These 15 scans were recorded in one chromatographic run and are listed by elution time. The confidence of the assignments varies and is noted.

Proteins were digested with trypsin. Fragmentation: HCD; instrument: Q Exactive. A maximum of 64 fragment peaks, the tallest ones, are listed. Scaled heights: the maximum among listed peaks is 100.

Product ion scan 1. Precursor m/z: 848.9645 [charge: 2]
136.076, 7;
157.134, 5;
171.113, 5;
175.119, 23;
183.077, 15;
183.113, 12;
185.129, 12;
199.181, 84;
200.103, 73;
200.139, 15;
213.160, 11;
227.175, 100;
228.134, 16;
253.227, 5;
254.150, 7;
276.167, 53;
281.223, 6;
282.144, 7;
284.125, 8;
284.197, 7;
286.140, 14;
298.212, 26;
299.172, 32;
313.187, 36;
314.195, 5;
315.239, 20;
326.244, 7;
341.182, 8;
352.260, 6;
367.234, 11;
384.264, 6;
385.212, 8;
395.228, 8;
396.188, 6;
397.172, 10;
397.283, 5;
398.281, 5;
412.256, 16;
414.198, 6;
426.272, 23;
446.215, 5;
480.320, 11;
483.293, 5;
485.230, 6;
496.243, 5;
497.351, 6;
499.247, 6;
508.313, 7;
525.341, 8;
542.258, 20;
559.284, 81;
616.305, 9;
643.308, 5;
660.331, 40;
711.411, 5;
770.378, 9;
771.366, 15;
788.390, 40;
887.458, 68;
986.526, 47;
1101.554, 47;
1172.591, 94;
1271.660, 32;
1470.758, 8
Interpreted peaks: none made
Best hit: no confident match

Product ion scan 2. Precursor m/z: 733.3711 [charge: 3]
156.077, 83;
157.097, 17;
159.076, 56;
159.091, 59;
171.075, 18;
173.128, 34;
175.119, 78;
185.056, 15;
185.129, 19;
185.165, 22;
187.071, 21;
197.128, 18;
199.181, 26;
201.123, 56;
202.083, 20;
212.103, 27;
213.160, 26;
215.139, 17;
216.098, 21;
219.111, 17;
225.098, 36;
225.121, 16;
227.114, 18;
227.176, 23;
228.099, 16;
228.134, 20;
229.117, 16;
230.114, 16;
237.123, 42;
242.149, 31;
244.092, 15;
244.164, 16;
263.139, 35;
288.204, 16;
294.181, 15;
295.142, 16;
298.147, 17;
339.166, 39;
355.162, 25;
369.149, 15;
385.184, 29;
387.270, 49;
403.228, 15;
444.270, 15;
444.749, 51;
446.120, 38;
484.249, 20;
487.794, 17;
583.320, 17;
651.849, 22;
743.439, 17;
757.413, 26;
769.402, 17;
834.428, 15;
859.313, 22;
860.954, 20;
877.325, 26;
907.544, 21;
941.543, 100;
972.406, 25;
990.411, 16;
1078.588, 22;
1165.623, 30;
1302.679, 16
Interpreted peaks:
175.119 → y1
288.204 → y2
387.270 → y3
941.543 → y8
1078.588 → y9
1165.623 → y10
583.320 → y10^2+
1302.679 → y11
651.849 → y11^2+
860.954 → y15^2+
Best hit: GSN[Deamidated]AFFASIHSHPQTLDVLR
Probability correct: 80%

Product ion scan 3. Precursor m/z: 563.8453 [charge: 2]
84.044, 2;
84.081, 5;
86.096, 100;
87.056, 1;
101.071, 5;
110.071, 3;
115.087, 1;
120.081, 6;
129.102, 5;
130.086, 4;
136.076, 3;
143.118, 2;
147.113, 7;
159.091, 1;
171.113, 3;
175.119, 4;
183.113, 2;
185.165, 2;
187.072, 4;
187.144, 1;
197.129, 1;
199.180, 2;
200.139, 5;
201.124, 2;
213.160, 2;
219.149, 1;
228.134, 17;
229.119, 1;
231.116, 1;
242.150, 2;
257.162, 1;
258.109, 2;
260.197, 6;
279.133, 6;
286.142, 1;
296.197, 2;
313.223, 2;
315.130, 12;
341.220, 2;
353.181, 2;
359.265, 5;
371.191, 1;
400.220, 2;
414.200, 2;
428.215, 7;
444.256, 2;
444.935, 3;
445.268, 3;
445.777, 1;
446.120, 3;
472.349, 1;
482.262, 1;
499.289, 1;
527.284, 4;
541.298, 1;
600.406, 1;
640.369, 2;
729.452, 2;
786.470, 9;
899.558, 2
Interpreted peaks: none made
Best hit: unknown

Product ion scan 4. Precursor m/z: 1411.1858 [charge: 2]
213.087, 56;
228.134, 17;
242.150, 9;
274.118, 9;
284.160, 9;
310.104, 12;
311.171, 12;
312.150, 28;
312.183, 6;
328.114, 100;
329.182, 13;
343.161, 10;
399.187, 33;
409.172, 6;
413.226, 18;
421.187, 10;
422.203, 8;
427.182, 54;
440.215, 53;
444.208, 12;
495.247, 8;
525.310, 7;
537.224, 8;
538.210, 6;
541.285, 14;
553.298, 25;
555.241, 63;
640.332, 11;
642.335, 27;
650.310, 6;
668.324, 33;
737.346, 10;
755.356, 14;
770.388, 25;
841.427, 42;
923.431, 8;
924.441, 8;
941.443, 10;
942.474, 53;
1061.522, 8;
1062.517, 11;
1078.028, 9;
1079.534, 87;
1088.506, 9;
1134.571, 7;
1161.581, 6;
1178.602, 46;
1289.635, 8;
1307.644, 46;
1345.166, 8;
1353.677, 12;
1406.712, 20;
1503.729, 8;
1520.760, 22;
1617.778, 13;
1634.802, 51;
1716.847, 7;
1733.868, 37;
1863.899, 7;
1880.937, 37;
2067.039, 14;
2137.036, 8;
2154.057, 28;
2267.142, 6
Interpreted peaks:
413.226 → y3
541.285 → y4
642.335 → y5
770.388 → y6
841.427 → y7
942.474 → y8
1079.534 → y9
1178.602 → y10
1307.644 → y11
1406.712 → y12
1520.760 → y13
1634.802 → y14
1733.868 → y15
1880.937 → y16
2154.057 → y18
2267.142 → y19
1353.677 → y23^2+
213.087 → b2
328.114 → b3
427.182 → b4
555.241 → b5
668.324 → b6
755.356 → b7
941.443 → b8
1088.506 → b9
1061.522 → y9-H2O
1062.517 → y9-NH3
1161.581 → y10-NH3
1289.635 → y11-H2O
1503.729 → y13-NH3
1617.778 → y14-NH3
1716.847 → y15-NH3
1863.899 → y16-NH3
2137.036 → y18-NH3
1345.166 → y23-NH3^2+
310.104 → b3-H2O
409.172 → b4-H2O
538.210 → b5-NH3
650.310 → b6-H2O
737.346 → b7-H2O
923.431 → b8-H2O
399.187 → a4
640.332 → a6
228.134 → internal-VQ
242.150 → internal-QI
274.118 → internal-SW
311.171 → internal-QIS-H2O
329.182 → internal-QIS
343.161 → internal-DVQ
421.187 → internal-SWF
440.215 → internal-PDVQ
553.298 → internal-PDVQI
924.441 → b8-H2O 13C
Best hit: DPDVQISWFVNNVEVHTAQTQTHR
Probability correct: 99%
Order not fixed by the main ion series: T22-R24

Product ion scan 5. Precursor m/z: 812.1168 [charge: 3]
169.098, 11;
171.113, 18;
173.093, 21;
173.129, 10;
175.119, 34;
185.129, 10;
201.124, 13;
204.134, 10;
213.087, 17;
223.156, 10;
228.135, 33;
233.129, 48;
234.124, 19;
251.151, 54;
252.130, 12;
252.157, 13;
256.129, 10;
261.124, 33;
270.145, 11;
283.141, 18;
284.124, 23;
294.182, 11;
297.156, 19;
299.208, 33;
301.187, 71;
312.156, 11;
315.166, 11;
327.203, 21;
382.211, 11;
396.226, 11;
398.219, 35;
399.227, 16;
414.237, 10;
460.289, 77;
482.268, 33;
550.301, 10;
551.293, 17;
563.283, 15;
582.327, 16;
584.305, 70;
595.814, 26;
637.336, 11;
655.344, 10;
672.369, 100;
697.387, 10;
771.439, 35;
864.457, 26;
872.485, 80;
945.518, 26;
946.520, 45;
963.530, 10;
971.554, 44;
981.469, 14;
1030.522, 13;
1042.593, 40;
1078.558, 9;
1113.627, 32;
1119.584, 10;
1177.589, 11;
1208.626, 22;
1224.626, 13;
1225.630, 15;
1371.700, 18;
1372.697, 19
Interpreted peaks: none made
Best hit: no peptide assigned

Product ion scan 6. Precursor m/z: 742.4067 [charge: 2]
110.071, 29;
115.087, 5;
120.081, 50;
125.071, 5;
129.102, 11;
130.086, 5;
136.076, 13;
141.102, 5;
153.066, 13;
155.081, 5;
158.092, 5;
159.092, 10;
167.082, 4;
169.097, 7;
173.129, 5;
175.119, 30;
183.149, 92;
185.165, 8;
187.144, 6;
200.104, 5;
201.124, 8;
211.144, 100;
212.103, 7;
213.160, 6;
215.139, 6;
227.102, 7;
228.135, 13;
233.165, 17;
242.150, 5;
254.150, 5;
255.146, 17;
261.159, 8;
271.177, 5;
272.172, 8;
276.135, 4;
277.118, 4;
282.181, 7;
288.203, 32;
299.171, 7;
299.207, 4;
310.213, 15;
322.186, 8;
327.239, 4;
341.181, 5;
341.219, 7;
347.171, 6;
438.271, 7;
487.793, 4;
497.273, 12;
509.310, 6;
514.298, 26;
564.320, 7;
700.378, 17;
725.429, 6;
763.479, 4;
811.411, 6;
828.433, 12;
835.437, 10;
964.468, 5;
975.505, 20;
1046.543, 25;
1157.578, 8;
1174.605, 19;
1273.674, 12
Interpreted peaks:
175.119 → y1
288.203 → y2
514.298 → y4
700.378 → y5
828.433 → y6
975.505 → y7
1046.543 → y8
1174.605 → y9
1273.674 → y10
211.144 → b2
310.213 → b3
438.271 → b4
509.310 → b5
158.092 → y1-NH3
271.177 → y2-NH3
497.273 → y4-NH3
811.411 → y6-NH3
1157.578 → y9-NH3
183.149 → a2
185.165 → internal-LV-CO
200.104 → internal-QA
213.160 → internal-LV
227.102 → internal-PE
228.135 → internal-VQ
276.135 → internal-FQ
299.171 → internal-VQA
341.219 → internal-LVQ
347.171 → internal-QAF
120.081 → immonium F
159.092 → immonium W
Best hit: PLVQAFQWPEIR
Probability correct: 99%
Order not fixed by the main ion series: P1-L2, P9-E10

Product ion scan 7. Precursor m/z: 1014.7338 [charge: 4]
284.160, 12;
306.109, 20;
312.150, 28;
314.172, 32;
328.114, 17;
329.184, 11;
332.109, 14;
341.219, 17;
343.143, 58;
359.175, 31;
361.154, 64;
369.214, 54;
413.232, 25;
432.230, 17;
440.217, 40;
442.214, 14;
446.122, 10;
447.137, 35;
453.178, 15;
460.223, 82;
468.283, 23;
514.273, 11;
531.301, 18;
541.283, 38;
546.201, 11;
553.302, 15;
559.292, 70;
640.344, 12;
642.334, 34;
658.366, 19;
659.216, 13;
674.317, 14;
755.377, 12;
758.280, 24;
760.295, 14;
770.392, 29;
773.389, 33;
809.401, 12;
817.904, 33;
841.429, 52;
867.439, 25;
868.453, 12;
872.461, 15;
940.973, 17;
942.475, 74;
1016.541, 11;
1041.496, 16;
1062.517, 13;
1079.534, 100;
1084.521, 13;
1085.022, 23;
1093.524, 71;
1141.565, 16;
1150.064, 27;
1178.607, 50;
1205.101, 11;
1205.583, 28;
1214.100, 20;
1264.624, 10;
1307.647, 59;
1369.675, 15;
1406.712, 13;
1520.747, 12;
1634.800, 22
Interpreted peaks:
541.283 → y4
642.334 → y5
770.392 → y6
841.429 → y7
942.475 → y8
1079.534 → y9
1178.607 → y10
1307.647 → y11
1406.712 → y12
1520.747 → y13
1634.800 → y14
817.904 → y14^2+
867.439 → y15^2+
940.973 → y16^2+
1093.524 → y18^2+
1150.064 → y19^2+
1214.100 → y20^2+
1369.675 → y23^2+
361.154 → b3
460.223 → b4
559.292 → b5
658.366 → b6
773.389 → b7
872.461 → b8
1062.517 → y9-NH3
809.401 → y14-NH3^2+
1041.496 → y17-NH3^2+
1084.521 → y18-H2O^2+
1085.022 → y18-NH3^2+
1141.565 → y19-NH3^2+
1205.101 → y20-H2O^2+
1205.583 → y20-NH3^2+
343.143 → b3-H2O
442.214 → b4-H2O
640.344 → b6-H2O
755.377 → b7-H2O
432.230 → a4
531.301 → a5
306.109 → internal-SW[Dioxidation]
314.172 → internal-VVD
328.114 → internal-DDP
329.184 → internal-QIS
332.109 → internal-SED
341.219 → internal-VQI
359.175 → internal-C[Carbamidomethyl]VV
440.217 → internal-PDVQ
447.137 → internal-SEDD
453.178 → internal-SW[Dioxidation]F
553.302 → internal-PDVQI
Best hit: VTC[Carbamidomethyl]VVVDVSEDDPDVQISW[Dioxidation]FVNNVEVHTAQTQTHR
Probability correct: 85%
Order not fixed by the main ion series: V1-C3, S9-D12, P13-V15, S18-W19, Q32-R35

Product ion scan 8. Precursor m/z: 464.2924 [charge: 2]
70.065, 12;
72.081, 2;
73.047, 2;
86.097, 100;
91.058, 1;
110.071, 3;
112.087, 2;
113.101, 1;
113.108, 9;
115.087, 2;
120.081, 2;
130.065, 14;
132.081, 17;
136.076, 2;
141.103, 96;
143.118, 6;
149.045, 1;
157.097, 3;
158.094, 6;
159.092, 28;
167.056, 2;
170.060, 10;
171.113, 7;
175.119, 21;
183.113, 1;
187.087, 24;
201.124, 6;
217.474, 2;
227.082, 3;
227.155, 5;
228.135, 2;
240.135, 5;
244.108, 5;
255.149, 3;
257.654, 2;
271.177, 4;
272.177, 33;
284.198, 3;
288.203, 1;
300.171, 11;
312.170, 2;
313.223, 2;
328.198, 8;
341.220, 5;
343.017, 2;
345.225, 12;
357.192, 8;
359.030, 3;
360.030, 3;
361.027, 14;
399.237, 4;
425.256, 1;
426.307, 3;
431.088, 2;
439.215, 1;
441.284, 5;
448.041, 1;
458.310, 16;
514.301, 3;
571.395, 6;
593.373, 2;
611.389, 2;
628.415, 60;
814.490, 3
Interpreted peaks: none made
Best hit: no confident match

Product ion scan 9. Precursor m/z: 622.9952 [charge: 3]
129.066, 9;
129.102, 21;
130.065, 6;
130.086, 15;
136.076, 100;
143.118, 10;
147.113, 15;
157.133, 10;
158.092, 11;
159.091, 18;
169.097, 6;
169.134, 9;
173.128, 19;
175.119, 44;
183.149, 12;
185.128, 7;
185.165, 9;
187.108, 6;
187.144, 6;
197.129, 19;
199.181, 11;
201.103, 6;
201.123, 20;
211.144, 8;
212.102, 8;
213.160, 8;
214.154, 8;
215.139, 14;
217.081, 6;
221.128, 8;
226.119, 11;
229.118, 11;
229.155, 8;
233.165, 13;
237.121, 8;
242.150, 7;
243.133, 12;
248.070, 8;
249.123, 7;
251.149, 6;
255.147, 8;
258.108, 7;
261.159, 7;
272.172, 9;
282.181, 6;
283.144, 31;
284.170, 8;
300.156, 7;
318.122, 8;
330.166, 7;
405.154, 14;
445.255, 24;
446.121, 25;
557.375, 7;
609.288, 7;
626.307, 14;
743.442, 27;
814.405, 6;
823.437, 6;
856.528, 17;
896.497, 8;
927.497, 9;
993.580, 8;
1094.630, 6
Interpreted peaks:
175.119 → y1
272.172 → y2
743.442 → y7
856.528 → y8
993.580 → y9
1094.630 → y10
158.092 → y1-NH3
255.147 → y2-NH3
283.144 → a2
330.166 → internal-TDI
136.076 → immonium Y
Best hit: YFTDIMTHLGTSIIPR picked at isotope +2
Probability correct: 90%
Order not fixed by the main ion series: Y1-M6, G10-I14

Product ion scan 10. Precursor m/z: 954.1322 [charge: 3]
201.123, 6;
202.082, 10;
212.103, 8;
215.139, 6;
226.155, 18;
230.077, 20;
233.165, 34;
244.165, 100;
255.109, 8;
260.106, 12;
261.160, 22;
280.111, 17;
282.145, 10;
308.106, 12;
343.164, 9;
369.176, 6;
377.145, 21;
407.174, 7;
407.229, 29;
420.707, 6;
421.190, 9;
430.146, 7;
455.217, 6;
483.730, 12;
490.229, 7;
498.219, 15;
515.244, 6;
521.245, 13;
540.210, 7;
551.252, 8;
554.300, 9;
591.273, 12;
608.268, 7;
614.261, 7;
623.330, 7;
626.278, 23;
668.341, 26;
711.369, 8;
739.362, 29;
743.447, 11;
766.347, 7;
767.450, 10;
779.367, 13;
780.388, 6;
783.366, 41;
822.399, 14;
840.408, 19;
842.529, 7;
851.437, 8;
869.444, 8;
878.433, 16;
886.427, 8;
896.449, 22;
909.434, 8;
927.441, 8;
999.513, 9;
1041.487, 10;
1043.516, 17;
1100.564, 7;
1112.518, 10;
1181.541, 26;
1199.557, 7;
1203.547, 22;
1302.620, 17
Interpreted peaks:
244.165 → y2
909.434 → y8
455.217 → y8^2+
1181.541 → y11
591.273 → y11^2+
226.155 → y2-H2O
Best hit: QRPEQ[Deamidated]GLEWIGRIDSANGDSKYDPK
Probability correct: 25%
Runners-up: QRPEQGLEWIGRIDSAN[Deamidated]GDSKYDPK [20%]; Q[Deamidated]RPEQGLEWIGRIDSANGDSKYDPK [10%]

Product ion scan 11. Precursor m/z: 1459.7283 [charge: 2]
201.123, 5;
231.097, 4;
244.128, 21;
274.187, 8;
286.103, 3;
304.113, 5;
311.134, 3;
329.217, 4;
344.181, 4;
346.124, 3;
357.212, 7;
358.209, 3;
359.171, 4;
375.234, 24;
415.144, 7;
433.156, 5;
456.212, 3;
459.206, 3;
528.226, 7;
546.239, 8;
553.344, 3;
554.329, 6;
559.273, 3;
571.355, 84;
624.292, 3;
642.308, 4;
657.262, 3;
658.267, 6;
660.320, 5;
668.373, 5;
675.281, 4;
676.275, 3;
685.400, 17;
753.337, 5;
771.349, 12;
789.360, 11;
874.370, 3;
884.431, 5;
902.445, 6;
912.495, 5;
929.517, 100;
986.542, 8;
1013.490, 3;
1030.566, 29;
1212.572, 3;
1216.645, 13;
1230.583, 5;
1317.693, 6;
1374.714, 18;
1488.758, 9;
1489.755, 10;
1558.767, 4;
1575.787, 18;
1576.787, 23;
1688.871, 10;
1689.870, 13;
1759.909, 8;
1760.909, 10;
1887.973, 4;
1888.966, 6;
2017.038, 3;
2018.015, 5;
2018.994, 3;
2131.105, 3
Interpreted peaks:
274.187 → y2
375.234 → y3
571.355 → y5
685.400 → y6
929.517 → y8
1030.566 → y9
1216.645 → y10
1317.693 → y11
1374.714 → y12
1488.758 → y13
1575.787 → y14
1688.871 → y15
1759.909 → y16
1887.973 → y17
244.128 → b3
357.212 → b4
559.273 → b6
660.320 → b7
789.360 → b8
902.445 → b9
1230.583 → b12
358.209 → y3-NH3
553.344 → y5-H2O
554.329 → y5-NH3
668.373 → y6-NH3
912.495 → y8-NH3
1558.767 → y14-NH3
642.308 → b7-H2O
771.349 → b8-H2O
884.431 → b9-H2O
1212.572 → b12-H2O
329.217 → a4
201.123 → internal-IS
231.097 → internal-TE
286.103 → internal-SDT-H2O
304.113 → internal-SDT
344.181 → internal-TEL
346.124 → internal-DTE
359.171 → internal-PFN
433.156 → internal-SDTE
459.206 → internal-DTEL
1489.755 → y13 13C
1576.787 → y14 13C
1689.870 → y15 13C
1760.909 → y16 13C
1888.966 → y17 13C
Best hit: SGVISDTELQ[Deamidated]QALSNGTWTPFNPVTVR
Probability correct: 70%
Runners-up: SGVISDTELQQ[Deamidated]ALSNGTWTPFNPVTVR [25%]

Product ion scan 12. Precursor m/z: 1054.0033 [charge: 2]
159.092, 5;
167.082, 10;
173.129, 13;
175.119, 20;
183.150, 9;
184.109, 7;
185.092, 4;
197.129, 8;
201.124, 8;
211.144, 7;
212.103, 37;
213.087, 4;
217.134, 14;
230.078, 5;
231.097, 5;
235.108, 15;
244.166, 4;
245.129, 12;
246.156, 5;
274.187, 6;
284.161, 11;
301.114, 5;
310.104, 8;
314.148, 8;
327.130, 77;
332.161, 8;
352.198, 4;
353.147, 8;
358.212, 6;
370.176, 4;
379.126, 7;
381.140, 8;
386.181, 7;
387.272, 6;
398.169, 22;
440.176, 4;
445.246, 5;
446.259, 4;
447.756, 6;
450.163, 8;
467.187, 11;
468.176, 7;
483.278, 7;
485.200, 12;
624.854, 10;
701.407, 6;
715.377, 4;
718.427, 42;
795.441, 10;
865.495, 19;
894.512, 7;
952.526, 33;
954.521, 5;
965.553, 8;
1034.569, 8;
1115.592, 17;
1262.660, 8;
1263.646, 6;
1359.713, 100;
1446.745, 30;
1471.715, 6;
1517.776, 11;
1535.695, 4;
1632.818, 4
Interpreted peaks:
175.119 → y1
274.187 → y2
387.272 → y3
718.427 → y6
865.495 → y7
952.526 → y8
1115.592 → y9
1262.660 → y10
1359.713 → y11
1446.745 → y12
1517.776 → y13
1632.818 → y14
235.108 → a2
332.161 → a3
167.082 → internal-SP-H2O
184.109 → internal-PN-CO
185.092 → internal-SP
212.103 → internal-PN
217.134 → internal-FP-CO
230.078 → internal-ND
245.129 → internal-FP
301.114 → internal-NDA
327.130 → internal-PND
398.169 → internal-FYS
445.246 → internal-PSFL
485.200 → internal-PNDAS
Best hit: DFPNDASPFYSFPSFLVR picked at isotope +1
Probability correct: 99%
Order not fixed by the main ion series: D1-N4, P13-F15

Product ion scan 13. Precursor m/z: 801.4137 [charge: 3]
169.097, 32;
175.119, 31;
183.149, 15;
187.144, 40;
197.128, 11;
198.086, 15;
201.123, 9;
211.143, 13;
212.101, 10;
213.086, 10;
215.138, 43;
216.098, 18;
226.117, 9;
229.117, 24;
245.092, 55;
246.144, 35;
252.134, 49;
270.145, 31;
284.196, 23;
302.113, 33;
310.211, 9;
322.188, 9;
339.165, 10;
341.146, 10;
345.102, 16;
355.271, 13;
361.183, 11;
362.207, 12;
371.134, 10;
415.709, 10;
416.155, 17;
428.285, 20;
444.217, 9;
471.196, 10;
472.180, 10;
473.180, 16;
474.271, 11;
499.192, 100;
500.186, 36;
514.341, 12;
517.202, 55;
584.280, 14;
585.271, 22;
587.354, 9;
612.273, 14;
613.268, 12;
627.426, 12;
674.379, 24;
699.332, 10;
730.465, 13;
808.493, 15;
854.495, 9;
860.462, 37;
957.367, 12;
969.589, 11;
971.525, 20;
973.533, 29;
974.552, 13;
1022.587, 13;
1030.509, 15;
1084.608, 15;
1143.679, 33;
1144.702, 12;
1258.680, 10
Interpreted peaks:
175.119 → y1
361.183 → y3
474.271 → y4
587.354 → y5
674.379 → y6
860.462 → y7
973.533 → y8
284.196 → b3
Best hit: IGIVPASDTGAVEM[Oxidation]ALWSLLGER picked at isotope +1
Probability correct: 90%
Order not fixed by the main ion series: I1-I3, V4-A15, G21-E22

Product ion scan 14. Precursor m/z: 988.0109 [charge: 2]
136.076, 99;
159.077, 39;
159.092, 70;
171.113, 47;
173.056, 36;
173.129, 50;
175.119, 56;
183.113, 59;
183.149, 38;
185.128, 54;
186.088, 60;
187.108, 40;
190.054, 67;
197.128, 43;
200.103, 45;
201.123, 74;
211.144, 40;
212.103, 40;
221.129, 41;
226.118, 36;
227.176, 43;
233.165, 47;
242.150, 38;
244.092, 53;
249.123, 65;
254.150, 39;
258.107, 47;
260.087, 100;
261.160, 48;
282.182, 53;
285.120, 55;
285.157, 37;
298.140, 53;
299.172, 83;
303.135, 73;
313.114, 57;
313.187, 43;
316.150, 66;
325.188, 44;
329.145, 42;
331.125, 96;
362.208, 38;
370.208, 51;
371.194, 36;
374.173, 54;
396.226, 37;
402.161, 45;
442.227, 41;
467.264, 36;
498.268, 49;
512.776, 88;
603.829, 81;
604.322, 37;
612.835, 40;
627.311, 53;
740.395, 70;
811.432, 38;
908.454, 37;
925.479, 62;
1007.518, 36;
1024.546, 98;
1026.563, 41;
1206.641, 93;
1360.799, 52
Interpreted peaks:
171.113 → b2
299.172 → b3
370.208 → b4
498.268 → b5
627.311 → b6
740.395 → b7
811.432 → b8
925.479 → b9
1024.546 → b10
200.103 → y3-H2O
402.161 → y5-H2O
908.454 → b9-NH3
1007.518 → b10-NH3
1206.641 → b12-H2O
244.092 → internal-DGA
260.087 → internal-SDG
285.157 → internal-ANV
313.187 → internal-NVV
329.145 → internal-AQE
331.125 → internal-ASDG
362.208 → internal-TFL
371.194 → internal-QEI
442.227 → internal-AQEI
Best hit: LGQAQEIANVVTFLASDGAA
Probability correct: 90%
Order not fixed by the main ion series: L1-G2, V11-A20

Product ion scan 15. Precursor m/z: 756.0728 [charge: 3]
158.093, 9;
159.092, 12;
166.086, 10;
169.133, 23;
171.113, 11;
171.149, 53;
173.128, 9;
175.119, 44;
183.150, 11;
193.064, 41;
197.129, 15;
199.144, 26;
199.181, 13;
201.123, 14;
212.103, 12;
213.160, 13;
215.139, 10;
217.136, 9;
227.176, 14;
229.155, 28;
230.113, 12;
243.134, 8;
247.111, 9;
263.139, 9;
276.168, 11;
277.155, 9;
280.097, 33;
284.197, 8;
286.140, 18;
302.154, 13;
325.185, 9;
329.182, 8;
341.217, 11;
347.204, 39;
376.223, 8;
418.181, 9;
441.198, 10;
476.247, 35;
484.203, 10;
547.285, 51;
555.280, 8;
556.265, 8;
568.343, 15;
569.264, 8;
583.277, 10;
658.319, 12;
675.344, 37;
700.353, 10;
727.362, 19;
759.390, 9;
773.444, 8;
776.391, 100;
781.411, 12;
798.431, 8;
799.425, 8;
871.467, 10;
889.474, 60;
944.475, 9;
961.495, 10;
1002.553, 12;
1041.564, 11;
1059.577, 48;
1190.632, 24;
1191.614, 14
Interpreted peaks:
175.119 → y1
276.168 → y2
347.204 → y3
476.247 → y4
547.285 → y5
675.344 → y6
776.391 → y7
889.474 → y8
1002.553 → y9
1059.577 → y10
1190.632 → y11
199.144 → b2
798.431 → b8
961.495 → b9
158.093 → y1-NH3
230.113 → y4-NH3^2+
658.319 → y6-NH3
871.467 → y8-H2O
1041.564 → y10-H2O
569.264 → b6-NH3
781.411 → b8-NH3
944.475 → b9-NH3
171.149 → a2
171.113 → internal-GI
173.128 → internal-VT-CO
197.129 → internal-LT-H2O
199.181 → internal-LL-CO
201.123 → internal-VT
213.160 → internal-IV
215.139 → internal-LT
227.176 → internal-LL
263.139 → internal-VY
277.155 → internal-YL
284.197 → internal-GLL
302.154 → internal-LMG
376.223 → internal-IVY
Best hit: VVTDNGIVYLMGLLTQAEATR picked at isotope +2
Probability correct: 95%
Order not fixed by the main ion series: T3-V8